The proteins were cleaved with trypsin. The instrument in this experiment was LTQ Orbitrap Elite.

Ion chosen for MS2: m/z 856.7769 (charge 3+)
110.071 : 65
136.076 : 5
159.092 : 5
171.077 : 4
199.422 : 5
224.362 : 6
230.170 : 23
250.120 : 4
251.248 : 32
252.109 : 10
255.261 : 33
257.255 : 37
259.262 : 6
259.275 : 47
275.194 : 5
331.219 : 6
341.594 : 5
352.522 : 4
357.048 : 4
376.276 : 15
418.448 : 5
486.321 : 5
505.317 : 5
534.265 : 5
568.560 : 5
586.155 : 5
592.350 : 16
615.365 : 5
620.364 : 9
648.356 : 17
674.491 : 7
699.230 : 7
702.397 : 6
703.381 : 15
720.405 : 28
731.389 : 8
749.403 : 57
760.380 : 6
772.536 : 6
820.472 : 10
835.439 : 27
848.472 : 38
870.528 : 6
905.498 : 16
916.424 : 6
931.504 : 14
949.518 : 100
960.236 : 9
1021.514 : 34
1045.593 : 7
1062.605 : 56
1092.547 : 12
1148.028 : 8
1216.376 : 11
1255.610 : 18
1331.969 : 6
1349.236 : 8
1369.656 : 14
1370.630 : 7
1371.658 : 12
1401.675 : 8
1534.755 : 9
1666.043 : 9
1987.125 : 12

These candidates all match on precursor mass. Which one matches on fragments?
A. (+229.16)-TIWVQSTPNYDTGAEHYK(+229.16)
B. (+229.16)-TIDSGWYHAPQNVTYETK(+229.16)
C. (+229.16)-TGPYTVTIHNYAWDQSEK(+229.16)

C. Series b and y, matched ions: 4 for A, 3 for B and 15 for C.

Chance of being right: 99%
Marked peaks:
y(1) +K(+229.16) 376.276
y(2) +E 505.317
y(3) +S 592.350
y(4) +Q 720.405
y(5) +D 835.439
y(6) +W 1021.514
y(7) +A 1092.547
y(8) +Y 1255.610
y(9) +N 1369.656
b(1) +(+229.16)-T 331.219
b(4) +GPY 648.356
b(5) +T 749.403
b(6) +V 848.472
b(7) +T 949.518
b(8) +I 1062.605
y(4)-H2O 702.397
y(4)-NH3 703.381
b(5)-H2O 731.389
b(7)-H2O 931.504
a(4) 620.364
a(6) 820.472
internal HN 252.109
H immonium 110.071
Y immonium 136.076
W immonium 159.092
cleaved tag 230.170